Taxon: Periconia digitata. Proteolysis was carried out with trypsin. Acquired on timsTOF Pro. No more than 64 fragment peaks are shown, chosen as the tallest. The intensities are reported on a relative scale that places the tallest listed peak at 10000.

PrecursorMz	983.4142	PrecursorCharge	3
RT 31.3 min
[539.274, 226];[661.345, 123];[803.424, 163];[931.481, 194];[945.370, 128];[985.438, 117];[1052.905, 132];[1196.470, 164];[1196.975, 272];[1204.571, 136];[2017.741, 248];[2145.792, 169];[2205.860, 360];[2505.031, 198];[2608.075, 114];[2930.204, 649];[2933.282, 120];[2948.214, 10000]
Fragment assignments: 661.345 is y7, 803.424 is y9 +AA, 931.481 is y11 +GA, 1204.571 is y14 +SGE, 1052.905 is y23(2+), 2205.860 is y24 +T, 1196.470 is y25(2+) +W, 2505.031 is y26 +L, 2017.741 is b19, 2145.792 is b21 +GA, 539.274 is b5-H2O, 2948.214 is precursor, 1196.975 is y25(2+) iso1
Candidates, best first:
1. DNLTLWTSSDGAEAETSGEGAAATTPAGSK plus an iron(III) ion in place of three protons (+52.911 Da), site not determined: tentative, 40%
Measured neutral mass: 2947.221 Da